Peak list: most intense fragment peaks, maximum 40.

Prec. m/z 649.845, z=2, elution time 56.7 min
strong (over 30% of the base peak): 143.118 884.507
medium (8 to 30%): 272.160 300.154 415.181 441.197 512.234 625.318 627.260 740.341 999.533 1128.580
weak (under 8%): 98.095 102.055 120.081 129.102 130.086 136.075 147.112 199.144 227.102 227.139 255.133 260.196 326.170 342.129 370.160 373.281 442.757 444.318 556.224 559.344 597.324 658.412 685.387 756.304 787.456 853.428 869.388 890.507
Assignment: (cam)-LEDPEVDAILK (0.90)
Modified residues: carbamidomethylation on the N-terminus
Calculated mass: 1297.6765 Da
Share of listed intensity explained: 82%
Bond coverage: 10 of 10
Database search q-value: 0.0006
Neutral mass: 1297.675 Da
Residues whose order the peaks leave open: none
Assignments: 147.112 (y1) | 260.196 (y2) | 373.281 (y3) | 444.318 (y4) | 559.344 (y5) | 658.412 (y6) | 787.456 (y7) | 884.507 (y8) | 442.757 (y8^2) | 999.533 (y9) | 1128.580 (y10) | 300.154 (b2) | 415.181 (b3) | 512.234 (b4) | 740.341 (b6) | 129.102 (y1-H2O) | 130.086 (y1-NH3) | 143.118 (a1) | 272.160 (a2) | 227.102 (internal PE) | 326.170 (internal PEV) | 342.129 (internal EDP) | 441.197 (internal DPEV) | 625.318 (internal PEVDAI) | 102.055 (E immonium)

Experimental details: Taxon: Schistosoma mansoni. The sample: material: esophageal fragment of adult worm; time: adult, 45 days after mouse infection. The digestion used trypsin. Source instrument: Q Exactive HF.